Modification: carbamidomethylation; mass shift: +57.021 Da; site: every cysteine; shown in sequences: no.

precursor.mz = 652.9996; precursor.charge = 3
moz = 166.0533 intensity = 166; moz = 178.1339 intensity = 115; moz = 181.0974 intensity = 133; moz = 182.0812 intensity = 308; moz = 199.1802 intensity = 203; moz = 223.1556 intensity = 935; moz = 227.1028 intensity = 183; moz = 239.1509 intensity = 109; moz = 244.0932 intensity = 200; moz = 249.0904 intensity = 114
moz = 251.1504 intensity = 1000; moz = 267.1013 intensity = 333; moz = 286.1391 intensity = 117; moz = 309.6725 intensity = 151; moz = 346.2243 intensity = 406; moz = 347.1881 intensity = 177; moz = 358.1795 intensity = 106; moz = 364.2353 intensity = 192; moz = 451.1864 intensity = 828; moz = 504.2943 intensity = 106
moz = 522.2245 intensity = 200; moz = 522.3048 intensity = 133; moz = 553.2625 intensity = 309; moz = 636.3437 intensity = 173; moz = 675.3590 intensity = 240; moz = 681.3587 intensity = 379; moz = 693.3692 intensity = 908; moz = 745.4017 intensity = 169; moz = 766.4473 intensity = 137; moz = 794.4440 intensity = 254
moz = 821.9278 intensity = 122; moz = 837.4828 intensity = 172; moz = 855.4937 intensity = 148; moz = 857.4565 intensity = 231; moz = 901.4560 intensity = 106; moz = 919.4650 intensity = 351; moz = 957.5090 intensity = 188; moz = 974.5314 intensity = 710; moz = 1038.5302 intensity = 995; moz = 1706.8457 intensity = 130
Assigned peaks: b2 at 251.1504, y8 at 1038.5302, a2 at 223.1556, b7 at 693.3692, y8-CH4SO at 974.5314, b3-H2O at 346.2243, y5 at 681.3587, b9 at 919.4650, y4 at 553.2625, y1 at 182.0812, y6 at 794.4440, b7-H2O at 675.3590, int(EN) at 244.0932, b3 at 364.2353, int(PE) at 227.1028, b7++ at 347.1881, b6 at 636.3437, b6-H2O++ at 309.6725, b5 at 522.3048, y15 at 1706.8457, int(PM[Oxidation]I) at 358.1795, b5-H2O at 504.2943, b9-H2O at 901.4560
Rank 1: HLLGTNGPEPM[Oxidation]IKKENY
Est. probability: 99%
Elemental formula: C86H137N23O27S; Monoisotopic mass: 1955.9775 Da; Intensity explained: 71%; Cleavages seen: 10 of 16; Protein: Mitochondrial import receptor subunit tomm-70 (tomm-70, Q02335); Residues: 511-527; Species: Caenorhabditis elegans

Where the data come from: Origin (species): Caenorhabditis elegans. Experimental condition: strain: syp-4::ha(ie29); gfp::cosa-1(meIs8); genotype: HA-tagged SYP-4, GFP-tagged COSA-1; material: meiotic nuclei from germline; time: young adult (48 hours after L1); medium: peptone-enriched nematode growth medium with E. coli OP50; treatment: bait: anti-HA antibody (SYP-4::HA); extract: anti-HA immunoprecipitation, in-gel digestion. Digestion enzyme: chymotrypsin.